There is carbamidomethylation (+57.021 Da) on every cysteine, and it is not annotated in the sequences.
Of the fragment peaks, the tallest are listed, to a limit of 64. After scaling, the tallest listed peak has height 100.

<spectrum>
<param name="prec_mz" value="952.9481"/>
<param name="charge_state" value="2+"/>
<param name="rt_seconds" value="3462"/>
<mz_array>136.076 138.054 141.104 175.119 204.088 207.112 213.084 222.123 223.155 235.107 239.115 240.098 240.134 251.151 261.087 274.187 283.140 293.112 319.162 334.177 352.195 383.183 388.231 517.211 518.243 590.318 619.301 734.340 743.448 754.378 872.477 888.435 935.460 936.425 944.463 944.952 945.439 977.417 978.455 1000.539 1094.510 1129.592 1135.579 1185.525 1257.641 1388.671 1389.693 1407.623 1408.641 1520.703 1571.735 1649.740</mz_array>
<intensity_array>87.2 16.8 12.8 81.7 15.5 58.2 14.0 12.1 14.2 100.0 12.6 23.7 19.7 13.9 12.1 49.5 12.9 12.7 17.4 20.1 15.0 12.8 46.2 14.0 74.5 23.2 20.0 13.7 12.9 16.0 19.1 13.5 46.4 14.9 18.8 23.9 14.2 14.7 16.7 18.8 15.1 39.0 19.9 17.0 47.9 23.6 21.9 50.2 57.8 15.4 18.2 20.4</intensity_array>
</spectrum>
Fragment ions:
- 175.119: y1 +R
- 388.231: y4 +AAA
- 743.448: y7 +ELI
- 872.477: y8 +E
- 1000.539: y9 +Q
- 1129.592: y10 +E
- 1257.641: y11 +Q
- 1388.671: y12 +M
- 261.087: b2 +ME
- 517.211: b4 +QQ
Potential peptides:
  MEQQMQEQEELIAAAR: 99%
Molecular formula: C77H129N23O29S2
Monoisotopic mass: 1903.8768 Da
Share of listed intensity explained: 22%
Backbone bonds with an ion: 9 of 15
From protein: Kinesin-like protein (DPMN_149554, A0A9D4FG70)
Residues whose order the peaks leave open: M1-E2, E10-I12

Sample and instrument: The sample material stems from Dreissena polymorpha. Digestion enzyme: trypsin. The instrument in this experiment was Q Exactive.